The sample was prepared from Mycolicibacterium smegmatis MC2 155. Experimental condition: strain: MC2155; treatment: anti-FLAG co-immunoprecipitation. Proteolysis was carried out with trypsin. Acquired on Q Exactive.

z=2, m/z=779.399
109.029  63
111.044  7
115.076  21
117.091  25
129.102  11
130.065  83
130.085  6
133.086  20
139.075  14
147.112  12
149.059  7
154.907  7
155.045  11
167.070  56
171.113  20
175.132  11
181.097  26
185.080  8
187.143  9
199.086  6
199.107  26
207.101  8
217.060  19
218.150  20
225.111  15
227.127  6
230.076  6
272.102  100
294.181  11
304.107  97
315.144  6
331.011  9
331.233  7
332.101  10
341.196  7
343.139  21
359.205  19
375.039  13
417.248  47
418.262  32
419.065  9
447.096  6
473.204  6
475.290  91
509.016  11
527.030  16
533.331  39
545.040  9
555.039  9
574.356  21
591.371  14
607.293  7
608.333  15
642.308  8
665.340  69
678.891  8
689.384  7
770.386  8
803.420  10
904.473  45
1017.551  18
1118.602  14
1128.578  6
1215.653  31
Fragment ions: 147.112 is y1 +K | 218.150 is y2 +A | 331.233 is y3 +I | 418.262 is y4 +S | 574.356 is y6 +GV | 689.384 is y7 +D | 803.420 is y8 +N | 904.473 is y9 +T | 1017.551 is y10 +I | 1118.602 is y11 +T | 1215.653 is y12 +P | 608.333 is y12²⁺ | 272.102 is b2 +(fo)-WG | 343.139 is b3 +A | 129.102 is y1-H2O | 130.085 is y1-NH3 | 315.144 is a3 | 770.386 is parent-H2O²⁺ | 642.308 is int PTITND
Peptide call: (fo)-WGAPTITNDGVSIAK
Confidence: 90%
Modified residues: formylation on the N-terminus
Formula: C69H108N18O23
Calculated mass: 1556.7835 Da
Matched intensity: 28%
Cleavages seen: 12 of 14
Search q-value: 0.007
Source protein: Chaperonin GroEL 2 (groEL2, A0QQU5)
Residues whose order the peaks leave open: W1-G2, G10-V11